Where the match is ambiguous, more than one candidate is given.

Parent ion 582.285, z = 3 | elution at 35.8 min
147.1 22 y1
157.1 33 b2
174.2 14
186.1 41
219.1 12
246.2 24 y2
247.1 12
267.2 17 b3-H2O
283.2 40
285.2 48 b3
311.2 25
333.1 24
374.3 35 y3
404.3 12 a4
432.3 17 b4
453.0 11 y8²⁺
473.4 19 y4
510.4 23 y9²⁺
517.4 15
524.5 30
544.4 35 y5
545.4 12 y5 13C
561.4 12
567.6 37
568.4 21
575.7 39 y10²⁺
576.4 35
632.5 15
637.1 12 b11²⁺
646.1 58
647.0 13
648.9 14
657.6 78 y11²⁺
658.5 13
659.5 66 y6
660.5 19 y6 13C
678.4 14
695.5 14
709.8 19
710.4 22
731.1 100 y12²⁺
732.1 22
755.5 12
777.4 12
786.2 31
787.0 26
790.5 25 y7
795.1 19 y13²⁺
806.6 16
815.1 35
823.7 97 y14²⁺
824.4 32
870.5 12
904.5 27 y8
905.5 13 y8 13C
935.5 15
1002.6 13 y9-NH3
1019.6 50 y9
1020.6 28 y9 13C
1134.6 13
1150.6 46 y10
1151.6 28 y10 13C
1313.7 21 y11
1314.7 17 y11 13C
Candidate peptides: {"VGQFYMDNMDAVKVK": "99%"}
Modified residues: none
Molecular formula: C77H121N19O23S2
Explained intensity: 58%
Cleavages seen: 14 of 14
Protein match: Extracellular solute-binding protein family 1 (Ccel_2112, B8I424)
Residues: 390-404
Neutral mass: 1743.833 Da
Cleavage: one end was not made by the enzyme
Residues the ladder does not order: none

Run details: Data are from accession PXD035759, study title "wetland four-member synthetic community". Conditions of this sample: organism: Ruminiclostridium cellulolyticum + Desulfovibrio vulgaris + Methanospirillum hungatei + Methanosaeta concilii; strain: H10 + Hildenborough + JF-1 + GP6; material: cells (quad-culture cell pellet); medium: modified VM medium with 10 g/L cellulose. Proteolytic enzyme: trypsin. Fragment spectra were generated by HCD and measured on LTQ Orbitrap Elite. Fragment tolerance: 0.5 m/z.